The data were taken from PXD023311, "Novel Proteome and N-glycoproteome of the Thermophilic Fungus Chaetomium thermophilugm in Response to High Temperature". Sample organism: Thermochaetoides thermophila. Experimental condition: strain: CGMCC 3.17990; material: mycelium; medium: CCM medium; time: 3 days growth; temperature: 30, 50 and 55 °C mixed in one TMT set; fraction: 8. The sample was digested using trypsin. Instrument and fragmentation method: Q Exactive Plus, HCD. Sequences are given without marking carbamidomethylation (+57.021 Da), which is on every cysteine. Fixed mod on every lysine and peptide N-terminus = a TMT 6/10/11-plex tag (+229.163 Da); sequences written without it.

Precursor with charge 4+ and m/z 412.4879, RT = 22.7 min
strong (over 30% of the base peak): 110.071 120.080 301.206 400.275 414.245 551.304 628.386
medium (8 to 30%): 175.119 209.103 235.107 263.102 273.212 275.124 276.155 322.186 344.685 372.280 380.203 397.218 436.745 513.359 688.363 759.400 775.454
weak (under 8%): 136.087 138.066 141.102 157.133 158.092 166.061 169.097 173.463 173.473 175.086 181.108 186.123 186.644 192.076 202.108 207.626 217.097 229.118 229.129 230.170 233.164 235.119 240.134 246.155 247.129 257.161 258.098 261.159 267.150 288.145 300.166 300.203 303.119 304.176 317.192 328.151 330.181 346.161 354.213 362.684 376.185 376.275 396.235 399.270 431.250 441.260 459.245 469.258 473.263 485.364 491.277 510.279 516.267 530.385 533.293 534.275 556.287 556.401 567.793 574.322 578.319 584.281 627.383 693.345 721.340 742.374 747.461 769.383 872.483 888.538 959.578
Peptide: AVIDFLAHHPAAR
Confidence: confident, 99%
Elemental formula: C73[13C]4H120N21[15N]O18 | Error: -1.9 ppm | Backbone bonds with an ion: 12 of 12 | Protein match: F-box domain-containing protein (CTHT_0006740, G0RYH8) | Order taken from the database: none
Peak annotations: 400.275 is b2 | 414.245 is y4 | 628.386 is b4 | 551.304 is y5 | 301.206 is b1 | 120.080 is imm. F | 110.071 is imm. H | 513.359 is b3 | 372.280 is a2 | 209.103 is int. AH | 688.363 is y6 | 344.685 is y6²⁺ | 759.400 is y7 | 235.107 is int. DF-CO | 380.203 is y7²⁺ | 276.155 is y5²⁺ | 275.124 is int. HH | 775.454 is b5 | 175.119 is y1 | 273.212 is a1 | 263.102 is int. DF | 322.186 is int. LAH | 397.218 is y4-NH3 | 436.745 is y8²⁺ | 230.170 is cleaved tag | 346.161 is int. AHH | 317.192 is y3 | 181.108 is int. AH-CO | 207.626 is y4²⁺ | 233.164 is int. FL-CO | 247.129 is int. HH-CO | 510.279 is y9²⁺ | 567.793 is y10²⁺ | 376.185 is int. IDF | 872.483 is y8 | 534.275 is y5-NH3 | 747.461 is a5 | 246.155 is y2 | 485.364 is a3 | 235.119 is int. HP | 169.097 is int. PA | 459.245 is int. LAHH | 261.159 is int. FL | 229.118 is int. ID | 229.129 is y2-NH3 | 240.134 is int. PAA | 158.092 is y1-NH3 | 959.578 is b7 | 300.166 is y3-NH3 | 888.538 is b6 | 141.102 is int. PA-CO | 469.258 is int. FLAH | 396.235 is y4-H2O | 742.374 is y7-NH3